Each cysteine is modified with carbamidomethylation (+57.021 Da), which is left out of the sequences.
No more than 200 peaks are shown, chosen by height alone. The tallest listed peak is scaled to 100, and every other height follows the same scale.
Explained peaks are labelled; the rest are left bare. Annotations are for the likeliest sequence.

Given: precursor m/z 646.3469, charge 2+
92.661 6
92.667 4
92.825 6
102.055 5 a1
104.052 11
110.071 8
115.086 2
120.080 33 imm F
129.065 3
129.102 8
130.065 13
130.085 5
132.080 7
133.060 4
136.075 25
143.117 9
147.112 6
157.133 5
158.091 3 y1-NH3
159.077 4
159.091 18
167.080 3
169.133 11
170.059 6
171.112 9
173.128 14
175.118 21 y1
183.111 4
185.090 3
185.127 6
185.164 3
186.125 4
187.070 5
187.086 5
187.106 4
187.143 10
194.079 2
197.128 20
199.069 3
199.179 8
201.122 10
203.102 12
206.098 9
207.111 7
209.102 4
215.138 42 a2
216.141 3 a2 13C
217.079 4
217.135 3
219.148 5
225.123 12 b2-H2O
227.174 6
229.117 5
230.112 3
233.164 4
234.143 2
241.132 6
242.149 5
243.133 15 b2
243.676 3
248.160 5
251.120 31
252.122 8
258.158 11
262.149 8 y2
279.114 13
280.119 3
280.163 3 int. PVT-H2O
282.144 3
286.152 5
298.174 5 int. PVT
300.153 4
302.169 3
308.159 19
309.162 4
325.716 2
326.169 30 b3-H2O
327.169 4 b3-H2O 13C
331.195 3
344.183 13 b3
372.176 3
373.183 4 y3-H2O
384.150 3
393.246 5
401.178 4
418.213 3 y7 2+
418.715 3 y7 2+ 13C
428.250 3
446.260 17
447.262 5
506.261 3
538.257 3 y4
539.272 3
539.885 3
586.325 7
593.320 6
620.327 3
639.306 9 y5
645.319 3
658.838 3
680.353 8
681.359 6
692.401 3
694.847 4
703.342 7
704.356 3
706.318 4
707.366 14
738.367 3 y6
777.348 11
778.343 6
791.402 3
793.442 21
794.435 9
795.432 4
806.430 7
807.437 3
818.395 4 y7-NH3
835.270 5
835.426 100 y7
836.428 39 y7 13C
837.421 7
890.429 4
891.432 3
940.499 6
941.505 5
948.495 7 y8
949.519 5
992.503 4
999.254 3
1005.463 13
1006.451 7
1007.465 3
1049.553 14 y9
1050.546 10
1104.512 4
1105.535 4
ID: EITIPVTFESR
Chance of being right: 99%
Modifications: none
Monoisotopic mass: 1290.6820 Da
Backbone bonds with an ion: 8 of 10
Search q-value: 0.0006
Protein: Heat shock protein beta-1 (HSPB1, P04792)
Protein positions: 178-188
Termini: one end was not made by the enzyme
Residues whose order the peaks leave open: E1-I2, F8-E9

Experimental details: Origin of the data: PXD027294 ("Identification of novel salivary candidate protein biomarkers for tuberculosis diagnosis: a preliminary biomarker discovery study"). The sample material stems from Homo sapiens. The proteins had been digested by trypsin. Fragmentation: HCD; instrument: Q Exactive.